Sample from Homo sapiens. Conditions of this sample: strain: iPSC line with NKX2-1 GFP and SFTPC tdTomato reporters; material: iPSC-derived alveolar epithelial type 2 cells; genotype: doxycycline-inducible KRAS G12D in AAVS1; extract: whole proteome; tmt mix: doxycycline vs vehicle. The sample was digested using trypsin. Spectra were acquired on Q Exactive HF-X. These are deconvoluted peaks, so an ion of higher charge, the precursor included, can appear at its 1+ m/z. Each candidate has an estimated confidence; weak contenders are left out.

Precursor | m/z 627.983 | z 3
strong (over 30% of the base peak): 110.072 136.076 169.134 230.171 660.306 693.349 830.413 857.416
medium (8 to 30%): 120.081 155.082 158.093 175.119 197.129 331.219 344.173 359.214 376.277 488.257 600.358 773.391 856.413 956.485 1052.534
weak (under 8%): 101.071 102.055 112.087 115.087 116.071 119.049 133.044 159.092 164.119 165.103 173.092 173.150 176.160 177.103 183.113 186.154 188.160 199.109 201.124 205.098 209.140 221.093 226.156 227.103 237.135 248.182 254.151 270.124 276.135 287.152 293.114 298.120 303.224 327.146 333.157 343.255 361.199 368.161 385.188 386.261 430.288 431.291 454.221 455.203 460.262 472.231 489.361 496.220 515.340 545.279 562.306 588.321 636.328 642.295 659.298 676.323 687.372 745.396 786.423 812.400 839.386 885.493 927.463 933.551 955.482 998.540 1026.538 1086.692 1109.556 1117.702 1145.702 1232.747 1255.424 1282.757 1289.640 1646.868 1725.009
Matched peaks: 175.119 (y1 +R) | 361.199 (y2 +W) | 636.328 (y4 +FQ) | 693.349 (y5 +G) | 856.413 (y6 +Y) | 955.482 (y7 +V) | 1052.534 (y8 +P) | 1109.556 (y9 +G) | 359.214 (b1 +[+229.1629]-E) | 488.257 (b2 +E) | 545.279 (b3 +G) | 660.306 (b4 +D) | 773.391 (b5 +L) | 830.413 (b6 +G) | 927.463 (b7 +P) | 1026.538 (b8 +V) | 158.093 (y1-NH3) | 344.173 (y2-NH3) | 472.231 (y3-NH3) | 676.323 (y5-NH3) | 839.386 (y6-NH3) | 642.295 (b4-H2O) | 812.400 (b6-H2O) | 331.219 (a1) | 460.262 (a2) | 745.396 (a5) | 998.540 (a8) | 155.082 (internal GP) | 169.134 (internal PV-CO) | 177.103 (internal GF-CO) | 197.129 (internal PV) | 205.098 (internal GF) | 221.093 (internal YG) | 254.151 (internal GPV) | 276.135 (internal FQ) | 333.157 (internal GFQ) | 368.161 (internal YGF) | 496.220 (internal YGFQ) | 101.071 (immonium Q) | 102.055 (immonium E) | 112.087 (immonium R-NH3) | 120.081 (immonium F) | 136.076 (immonium Y) | 159.092 (immonium W) | 230.171 (tag ion)
Likeliest peptide: [+229.1629]-EEGDLGPVYGFQWR
ID confidence: very high
Modifications: a TMT 6/10/11-plex tag on the N-terminus
Matched intensity: 72%
Cleavages seen: 12 of 13
Protein: Thymidylate synthase (TYMS, P04818)
Residues: 127-140
Species: Homo sapiens
Precursor neutral mass: 1880.927 Da
Stretches of unproven order: F11-Q12